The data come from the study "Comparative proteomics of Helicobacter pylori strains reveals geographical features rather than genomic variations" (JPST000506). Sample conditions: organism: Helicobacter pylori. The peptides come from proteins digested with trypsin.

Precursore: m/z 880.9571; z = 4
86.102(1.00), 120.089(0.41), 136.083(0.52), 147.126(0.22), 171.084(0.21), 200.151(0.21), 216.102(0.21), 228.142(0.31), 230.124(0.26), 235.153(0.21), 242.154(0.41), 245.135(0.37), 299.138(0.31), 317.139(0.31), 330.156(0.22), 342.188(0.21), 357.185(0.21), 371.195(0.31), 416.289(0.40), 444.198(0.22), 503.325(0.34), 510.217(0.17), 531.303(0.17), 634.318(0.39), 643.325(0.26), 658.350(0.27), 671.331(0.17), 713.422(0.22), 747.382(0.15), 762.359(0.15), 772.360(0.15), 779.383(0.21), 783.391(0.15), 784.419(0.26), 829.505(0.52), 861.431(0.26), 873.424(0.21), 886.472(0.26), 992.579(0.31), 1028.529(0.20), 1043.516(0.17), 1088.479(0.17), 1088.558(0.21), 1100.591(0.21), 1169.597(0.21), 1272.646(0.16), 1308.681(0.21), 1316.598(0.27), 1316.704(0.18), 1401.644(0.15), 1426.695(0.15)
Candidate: IQEVTGRPFVMANNLIEATQSTGAYVQVSGVLK (confidence 0.90)
Modifications: none
Elemental formula: C155H254N42O49S
Theoretical neutral mass: 3519.8396 Da
Precursor mass error: -11.4 ppm
Cleavages seen: 10 of 32
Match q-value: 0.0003
From protein: Aspartate ammonia-lyase (aspA, P56149)
Residues: 248-280
Protein's organism: Helicobacter pylori
Observed mass: 3519.799 Da
Peak labels: y4 (416.289); y5 (503.325); y8 (829.505); y9 (992.579); y13 (1308.681); b2 (242.154); b3 (371.195); b7 (784.419); b9 (1028.529); b14 2+ (779.383); y7-NH3 (713.422); b13-NH3 (1426.695); int. TQS-H2O (299.138); int. TQS (317.139)